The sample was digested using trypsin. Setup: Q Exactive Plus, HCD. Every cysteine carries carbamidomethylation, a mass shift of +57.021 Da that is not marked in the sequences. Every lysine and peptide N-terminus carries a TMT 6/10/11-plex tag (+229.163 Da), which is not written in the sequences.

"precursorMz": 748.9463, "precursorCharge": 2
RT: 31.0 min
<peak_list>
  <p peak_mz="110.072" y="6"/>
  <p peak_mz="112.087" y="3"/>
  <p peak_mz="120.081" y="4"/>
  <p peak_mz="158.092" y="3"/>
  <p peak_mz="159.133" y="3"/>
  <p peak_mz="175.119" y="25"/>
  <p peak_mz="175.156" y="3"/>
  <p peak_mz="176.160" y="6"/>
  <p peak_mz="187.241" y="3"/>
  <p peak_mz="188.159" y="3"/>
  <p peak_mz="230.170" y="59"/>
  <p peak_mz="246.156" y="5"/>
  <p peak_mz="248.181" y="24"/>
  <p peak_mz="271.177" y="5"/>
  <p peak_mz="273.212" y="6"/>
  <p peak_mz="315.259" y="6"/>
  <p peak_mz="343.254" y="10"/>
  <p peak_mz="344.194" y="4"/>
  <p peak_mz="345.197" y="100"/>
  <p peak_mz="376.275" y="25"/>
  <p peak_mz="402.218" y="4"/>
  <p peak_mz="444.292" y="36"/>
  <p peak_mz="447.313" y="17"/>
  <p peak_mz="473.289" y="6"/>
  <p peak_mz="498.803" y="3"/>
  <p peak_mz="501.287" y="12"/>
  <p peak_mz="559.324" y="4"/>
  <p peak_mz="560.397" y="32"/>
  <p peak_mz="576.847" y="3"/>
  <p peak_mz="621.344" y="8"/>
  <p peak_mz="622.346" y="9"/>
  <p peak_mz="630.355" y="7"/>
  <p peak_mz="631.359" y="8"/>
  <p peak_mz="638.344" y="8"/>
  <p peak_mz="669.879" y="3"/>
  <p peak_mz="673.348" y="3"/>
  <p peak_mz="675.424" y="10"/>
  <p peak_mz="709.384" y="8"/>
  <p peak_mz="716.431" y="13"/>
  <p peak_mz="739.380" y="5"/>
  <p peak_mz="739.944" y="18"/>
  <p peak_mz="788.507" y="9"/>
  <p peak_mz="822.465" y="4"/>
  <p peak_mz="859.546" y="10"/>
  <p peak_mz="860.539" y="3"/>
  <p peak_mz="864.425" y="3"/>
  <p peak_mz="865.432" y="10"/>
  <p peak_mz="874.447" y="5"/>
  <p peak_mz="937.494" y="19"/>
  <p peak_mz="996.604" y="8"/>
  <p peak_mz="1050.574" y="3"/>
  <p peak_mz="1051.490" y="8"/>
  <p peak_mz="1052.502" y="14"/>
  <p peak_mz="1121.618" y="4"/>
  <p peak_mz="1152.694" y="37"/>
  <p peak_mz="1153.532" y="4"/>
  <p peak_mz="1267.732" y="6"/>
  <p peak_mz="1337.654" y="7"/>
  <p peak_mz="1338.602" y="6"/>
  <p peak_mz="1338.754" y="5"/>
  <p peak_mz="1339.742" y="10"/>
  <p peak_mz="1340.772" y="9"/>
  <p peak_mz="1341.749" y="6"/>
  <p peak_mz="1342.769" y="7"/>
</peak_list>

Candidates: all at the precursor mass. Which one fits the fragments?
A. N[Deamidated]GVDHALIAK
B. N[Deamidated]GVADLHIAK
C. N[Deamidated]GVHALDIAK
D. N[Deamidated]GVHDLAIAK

Option C. Count the b and y ions that match: 13 for A, 13 for B, 19 for C and 15 for D.

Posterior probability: 99%
Fragment assignments:
345.20	b1
230.17	intact tag
1152.69	y9
560.40	y3
376.28	y1
937.49	b7
739.94	precursor-H2O^2+
447.31	y2
501.29	b3
675.42	y4
859.55	y6
788.51	y5
709.38	b5
996.60	y7
638.34	b4
473.29	a3
110.07	immonium H
1121.62	b9
402.22	b2
822.47	b6
576.85	y9^2+
1050.57	b8
498.80	y7^2+